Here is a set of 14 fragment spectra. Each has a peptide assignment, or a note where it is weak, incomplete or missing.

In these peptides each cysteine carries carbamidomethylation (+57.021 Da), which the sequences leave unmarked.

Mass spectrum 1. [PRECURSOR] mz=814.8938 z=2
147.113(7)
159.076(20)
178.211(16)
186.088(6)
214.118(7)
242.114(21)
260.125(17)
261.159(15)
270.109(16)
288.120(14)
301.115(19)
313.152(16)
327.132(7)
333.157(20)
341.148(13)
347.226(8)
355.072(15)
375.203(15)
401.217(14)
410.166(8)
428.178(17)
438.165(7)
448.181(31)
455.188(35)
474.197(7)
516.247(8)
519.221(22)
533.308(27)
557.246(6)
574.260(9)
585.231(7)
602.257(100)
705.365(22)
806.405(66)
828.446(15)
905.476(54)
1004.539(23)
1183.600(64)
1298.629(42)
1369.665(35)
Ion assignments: -
Proposed peptide: no confident match

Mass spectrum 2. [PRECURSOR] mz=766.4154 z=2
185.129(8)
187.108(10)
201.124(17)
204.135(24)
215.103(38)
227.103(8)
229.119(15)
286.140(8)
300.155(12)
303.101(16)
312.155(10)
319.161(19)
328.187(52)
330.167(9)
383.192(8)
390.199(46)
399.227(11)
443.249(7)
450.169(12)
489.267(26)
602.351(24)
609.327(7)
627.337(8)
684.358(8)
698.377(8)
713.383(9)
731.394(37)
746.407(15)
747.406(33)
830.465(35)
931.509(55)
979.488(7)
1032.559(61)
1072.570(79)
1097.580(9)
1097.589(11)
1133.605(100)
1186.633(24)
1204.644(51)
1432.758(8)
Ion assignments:
185.129 internal LA
187.108 a2+
201.124 internal TV
204.135 y2+
215.103 b2+
229.119 internal DL
286.140 internal VAN[Deamidated]
300.155 internal DLA
312.155 internal TVE-H2O
319.161 y3+
328.187 b3+
330.167 internal TVE
390.199 y4+
399.227 b4+
443.249 internal TVEL
489.267 y5+
602.351 y6+
684.358 b7-H2O+
713.383 y7-H2O+
731.394 y7+
830.465 y8+
931.509 y9+
1032.559 y10+
1133.605 y11+
1186.633 y12-H2O+
1204.644 y12+
1432.758 y14+
Proposed peptide: VDLATTTVELVAN[Deamidated]GK (confidence 99%)
Chemical formula: C66H114N16O25
Calculated mass: 1530.8141 Da
Explained intensity: 77%
Bond coverage: 13 of 14
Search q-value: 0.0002
Taxon: Trichoplusia ni

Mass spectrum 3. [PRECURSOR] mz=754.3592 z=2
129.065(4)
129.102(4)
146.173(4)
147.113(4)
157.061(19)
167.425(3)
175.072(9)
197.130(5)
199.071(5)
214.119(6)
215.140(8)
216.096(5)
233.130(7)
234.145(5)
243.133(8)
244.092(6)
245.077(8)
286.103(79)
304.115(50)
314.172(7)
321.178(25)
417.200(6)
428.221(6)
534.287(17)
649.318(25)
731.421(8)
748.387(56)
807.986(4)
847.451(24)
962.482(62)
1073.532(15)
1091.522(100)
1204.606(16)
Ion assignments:
129.102 y1-H2O+
147.113 y1+
157.061 b2-H2O+
175.072 b2+
214.119 internal NV
215.140 internal EI-CO
234.145 y2+
243.133 internal EI
245.077 internal ED
286.103 b3-H2O+
304.115 b3+
314.172 internal DVV
321.178 y3+
417.200 b4+
534.287 y5+
649.318 y6+
748.387 y7+
847.451 y8+
962.482 y9+
1091.522 y10+
1204.606 y11+
Proposed peptide: SSEIEDVVN[Deamidated]NVSSK (confidence 95%)
Chemical formula: C61H102N16O28
Calculated mass: 1506.7049 Da
Explained intensity: 88%
Bond coverage: 11 of 13
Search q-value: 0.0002
Taxon: Trichoplusia ni

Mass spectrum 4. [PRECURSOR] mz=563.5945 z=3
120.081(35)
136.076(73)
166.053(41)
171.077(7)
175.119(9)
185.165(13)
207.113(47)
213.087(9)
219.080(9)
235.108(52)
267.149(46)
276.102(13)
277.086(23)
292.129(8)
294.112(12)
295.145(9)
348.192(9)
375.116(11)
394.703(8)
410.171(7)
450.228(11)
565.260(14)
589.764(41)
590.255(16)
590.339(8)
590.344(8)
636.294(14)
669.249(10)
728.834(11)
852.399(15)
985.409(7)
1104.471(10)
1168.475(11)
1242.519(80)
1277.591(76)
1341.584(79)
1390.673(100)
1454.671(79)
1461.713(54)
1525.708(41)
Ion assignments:
136.076 immonium Y
175.119 y1+
207.113 a2+
235.108 b2+
348.192 b3+
590.339 y5+
852.399 y7+
1168.475 y9-NH3+
1242.519 y10+
1277.591 y11-CH4SO+
1341.584 y11+
1390.673 y12-CH4SO+
1454.671 y12+
1461.713 y13-CH4SO+
1525.708 y13+
Proposed peptide: YALVGW[Dioxidation]DM[Oxidation]DTTGRR (confidence 85%)
Chemical formula: C71H109N21O25S
Calculated mass: 1687.7624 Da
Explained intensity: 65%
Bond coverage: 7 of 13
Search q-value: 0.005

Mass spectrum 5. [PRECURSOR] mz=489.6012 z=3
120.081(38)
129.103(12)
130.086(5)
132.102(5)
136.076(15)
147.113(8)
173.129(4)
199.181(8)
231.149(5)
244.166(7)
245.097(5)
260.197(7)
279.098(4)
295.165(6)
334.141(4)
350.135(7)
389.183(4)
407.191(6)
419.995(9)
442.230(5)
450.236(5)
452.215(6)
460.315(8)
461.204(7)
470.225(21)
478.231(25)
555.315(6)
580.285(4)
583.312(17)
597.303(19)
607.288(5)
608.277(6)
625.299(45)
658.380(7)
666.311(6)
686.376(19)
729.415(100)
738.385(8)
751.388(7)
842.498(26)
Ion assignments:
120.081 immonium F
129.103 y1-H2O+
130.086 y1-NH3+
136.076 immonium Y
147.113 y1+
260.197 y2+
279.098 internal YD
334.141 internal DAF
350.135 internal YDA
389.183 b3-H2O+
407.191 b3+
450.236 a4+
460.315 y4+
461.204 b4-NH3+
478.231 b4+
597.303 a5+
607.288 b5-H2O+
608.277 b5-NH3+
625.299 b5+
658.380 y6+
729.415 y7+
738.385 b6+
842.498 y8+
Proposed peptide: KYDAFLAS[Dehydrated]ESLIK (confidence 50%); or KYDAFLASE[Dehydrated]SLIK (confidence 40%)
The site of the modification is ambiguous.

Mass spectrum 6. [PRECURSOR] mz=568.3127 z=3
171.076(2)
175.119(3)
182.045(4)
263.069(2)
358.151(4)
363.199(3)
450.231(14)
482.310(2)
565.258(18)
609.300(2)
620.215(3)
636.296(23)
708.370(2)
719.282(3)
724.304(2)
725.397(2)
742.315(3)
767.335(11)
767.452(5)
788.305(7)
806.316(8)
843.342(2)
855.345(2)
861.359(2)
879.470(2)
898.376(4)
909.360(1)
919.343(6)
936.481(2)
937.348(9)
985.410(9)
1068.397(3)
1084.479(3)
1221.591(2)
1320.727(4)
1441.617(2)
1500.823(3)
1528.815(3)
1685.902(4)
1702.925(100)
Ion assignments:
175.119 y1+
482.310 y4+
609.300 b5+
708.370 b6+
725.397 y12++
767.452 y6+
879.470 y7-NH3+
936.481 b8+
1320.727 y11+
1500.823 a13+
1528.815 b13+
1702.925 precursor+
Proposed peptide: PREPEVVEERPPLR (confidence 90%)
Chemical formula: C74H123N23O23
Calculated mass: 1701.9162 Da
Explained intensity: 46%
Bond coverage: 7 of 13
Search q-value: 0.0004
Taxon: Trichoplusia ni

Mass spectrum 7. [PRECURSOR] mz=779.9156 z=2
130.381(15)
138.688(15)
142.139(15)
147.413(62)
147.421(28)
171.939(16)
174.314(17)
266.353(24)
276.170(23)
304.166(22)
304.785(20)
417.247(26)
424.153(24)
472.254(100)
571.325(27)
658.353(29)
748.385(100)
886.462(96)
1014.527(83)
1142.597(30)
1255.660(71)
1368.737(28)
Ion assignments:
276.170 a2+
304.166 b2+
417.247 b3+
472.254 y4+
571.325 y5+
658.353 y6+
886.462 y8+
1014.527 y9+
1142.597 y10+
1255.660 b11+
1368.737 y12+
Proposed peptide: W[Trp->Kynurenin]LLQQDISVPAER (confidence 90%)
Chemical formula: C69H111N19O22
Calculated mass: 1557.8151 Da
Explained intensity: 61%
Bond coverage: 9 of 12
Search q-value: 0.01
Taxon: Trichoplusia ni

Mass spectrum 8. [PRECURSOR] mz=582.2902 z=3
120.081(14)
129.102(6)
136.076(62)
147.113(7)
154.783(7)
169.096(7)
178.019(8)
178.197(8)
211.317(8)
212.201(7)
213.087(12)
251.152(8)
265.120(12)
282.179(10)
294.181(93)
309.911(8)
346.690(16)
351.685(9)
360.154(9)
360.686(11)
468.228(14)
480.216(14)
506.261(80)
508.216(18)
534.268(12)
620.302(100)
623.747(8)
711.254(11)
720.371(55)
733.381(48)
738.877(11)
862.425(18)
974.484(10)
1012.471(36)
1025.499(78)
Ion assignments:
120.081 immonium F
129.102 y1-H2O+
136.076 immonium Y
147.113 y1+
213.087 internal PD
251.152 internal HL
294.181 y2+
351.685 b7-H2O++
360.154 internal PDF
360.686 b7++
506.261 y4+
508.216 b5+
534.268 internal PDAHL
620.302 y5+
720.371 b7+
733.381 y6+
862.425 y7+
1012.471 b9+
1025.499 y8+
Proposed peptide: SPDAHLVYELNPDFK (confidence 99%)
Chemical formula: C80H117N19O25
Calculated mass: 1743.8468 Da
Explained intensity: 81%
Bond coverage: 8 of 14
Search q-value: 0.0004
Taxon: Trichoplusia ni

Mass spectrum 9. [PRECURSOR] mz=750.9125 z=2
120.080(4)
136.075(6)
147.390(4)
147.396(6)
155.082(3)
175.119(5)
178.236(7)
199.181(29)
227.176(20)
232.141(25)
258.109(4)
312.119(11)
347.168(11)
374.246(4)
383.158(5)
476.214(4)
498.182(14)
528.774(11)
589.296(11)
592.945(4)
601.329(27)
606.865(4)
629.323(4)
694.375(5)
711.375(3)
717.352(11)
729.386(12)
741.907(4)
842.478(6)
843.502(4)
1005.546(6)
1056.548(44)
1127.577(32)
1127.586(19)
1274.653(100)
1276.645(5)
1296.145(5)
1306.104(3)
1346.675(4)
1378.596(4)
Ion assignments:
120.080 immonium F
136.075 immonium Y
175.119 y1+
199.181 a2+
227.176 b2+
374.246 b3+
528.774 y8++
629.323 y10-NH3++
694.375 y11++
741.907 precursor-H2O++
1056.548 y8+
1127.586 y9+
1274.653 y10+
Proposed peptide: LLFAEKPKDVYR + a sodium ion in place of a proton (+21.982 Da) (site open) (confidence 40%)

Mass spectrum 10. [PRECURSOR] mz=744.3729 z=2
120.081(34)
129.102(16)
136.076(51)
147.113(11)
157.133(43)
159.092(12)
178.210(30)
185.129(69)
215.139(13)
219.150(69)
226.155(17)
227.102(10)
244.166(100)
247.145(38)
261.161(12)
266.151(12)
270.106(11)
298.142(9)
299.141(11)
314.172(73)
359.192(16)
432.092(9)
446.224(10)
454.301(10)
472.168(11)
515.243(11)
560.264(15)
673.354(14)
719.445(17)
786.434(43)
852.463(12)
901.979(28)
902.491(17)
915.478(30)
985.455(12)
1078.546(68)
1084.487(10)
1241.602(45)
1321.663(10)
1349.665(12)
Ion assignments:
120.081 immonium F
129.102 y1-H2O+
136.076 immonium Y
147.113 y1+
219.150 a2+
247.145 b2+
359.192 y3+
446.224 y4+
560.264 y5+
673.354 y6+
786.434 y7+
915.478 y8+
1078.546 y9+
1241.602 y10+
Proposed peptide: VFYYEILNSPDK (confidence 90%); or VFYYEILNSDPK (confidence 10%)
The peaks leave doubt about the order of one residue pair.
Chemical formula: C71H102N14O21
Calculated mass: 1486.7344 Da
Explained intensity: 44%
Bond coverage: 9 of 11
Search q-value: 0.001

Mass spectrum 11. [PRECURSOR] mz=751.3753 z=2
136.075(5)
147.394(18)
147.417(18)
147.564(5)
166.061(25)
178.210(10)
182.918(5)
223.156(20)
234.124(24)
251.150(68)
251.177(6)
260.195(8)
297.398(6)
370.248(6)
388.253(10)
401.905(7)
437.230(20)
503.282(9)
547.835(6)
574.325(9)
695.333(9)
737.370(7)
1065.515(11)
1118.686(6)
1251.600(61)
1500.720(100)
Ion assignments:
136.075 immonium Y
223.156 a2+
251.150 b2+
260.195 y2+
388.253 y3+
437.230 b3+
503.282 y4+
574.325 y5+
737.370 y6+
1065.515 y9+
1251.600 y10+
Proposed peptide: LHWEAQYAN[Deamidated]QIK (confidence 98%)
Chemical formula: C69H100N18O20
Calculated mass: 1500.7361 Da
Explained intensity: 48%
Bond coverage: 7 of 11
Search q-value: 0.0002
Taxon: Trichoplusia ni

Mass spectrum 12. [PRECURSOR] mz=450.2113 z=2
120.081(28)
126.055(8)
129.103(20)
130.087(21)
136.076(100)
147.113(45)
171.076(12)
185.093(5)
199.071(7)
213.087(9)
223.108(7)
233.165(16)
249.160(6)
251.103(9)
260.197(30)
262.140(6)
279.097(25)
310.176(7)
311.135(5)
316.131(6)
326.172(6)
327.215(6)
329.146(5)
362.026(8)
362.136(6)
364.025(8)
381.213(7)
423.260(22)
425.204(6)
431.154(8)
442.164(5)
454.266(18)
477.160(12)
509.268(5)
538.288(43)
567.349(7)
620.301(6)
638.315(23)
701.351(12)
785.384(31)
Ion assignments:
129.103 y1-H2O+
130.087 y1-NH3+
136.076 immonium Y
147.113 y1+
171.076 a2+
199.071 b2+
223.108 internal SY-CO
251.103 internal SY
260.197 y2+
279.097 internal YD
362.136 b3+
423.260 y3+
442.164 internal YDY
477.160 b4+
538.288 y4+
701.351 y5+
Proposed peptide: [Glu->pyro-Glu]-ESYDYLK (confidence 75%)

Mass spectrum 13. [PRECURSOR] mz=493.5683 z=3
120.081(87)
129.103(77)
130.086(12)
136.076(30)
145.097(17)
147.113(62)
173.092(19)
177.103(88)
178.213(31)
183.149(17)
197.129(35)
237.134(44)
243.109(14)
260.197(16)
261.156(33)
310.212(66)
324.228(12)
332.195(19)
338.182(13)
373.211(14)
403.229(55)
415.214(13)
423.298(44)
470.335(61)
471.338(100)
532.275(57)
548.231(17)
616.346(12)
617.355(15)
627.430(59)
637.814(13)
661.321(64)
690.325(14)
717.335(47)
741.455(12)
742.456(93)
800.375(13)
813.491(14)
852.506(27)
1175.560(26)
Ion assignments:
120.081 immonium F
129.103 y1-H2O+
130.086 y1-NH3+
147.113 y1+
177.103 a2+
261.156 y2+
332.195 y3+
403.229 y4+
532.275 y5+
637.814 y11++
661.321 y6+
717.335 b6+
800.375 b7-H2O+
Proposed peptide: GFVHFETEEAANK (confidence 99%)
Chemical formula: C66H95N17O22
Calculated mass: 1477.6838 Da
Explained intensity: 43%
Bond coverage: 8 of 12
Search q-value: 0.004

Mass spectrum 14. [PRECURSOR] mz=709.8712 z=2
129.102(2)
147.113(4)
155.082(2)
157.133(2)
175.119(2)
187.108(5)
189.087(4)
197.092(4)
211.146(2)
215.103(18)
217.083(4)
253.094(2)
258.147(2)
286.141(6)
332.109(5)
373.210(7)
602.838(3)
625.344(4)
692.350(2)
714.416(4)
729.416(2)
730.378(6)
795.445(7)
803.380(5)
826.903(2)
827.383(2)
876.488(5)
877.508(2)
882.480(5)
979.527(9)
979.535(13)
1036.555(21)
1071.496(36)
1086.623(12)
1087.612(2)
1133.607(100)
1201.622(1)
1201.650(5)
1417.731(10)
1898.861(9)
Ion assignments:
129.102 y1-H2O+
147.113 y1+
189.087 a2+
217.083 b2+
258.147 y2-H2O+
332.109 b3+
373.210 y3+
729.416 y6+
876.488 y7+
1086.623 y9+
1201.650 y10+
1417.731 precursor+
Proposed peptide: SEDPLFDKLPEK selected as M+1 (confidence 80%)

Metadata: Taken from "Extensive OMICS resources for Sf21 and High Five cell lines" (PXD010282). Organisms in this study: Spodoptera frugiperda and Trichoplusia ni. Digestion of the proteins employed trypsin. The software merged each recognised isotope cluster into one peak at charge 1.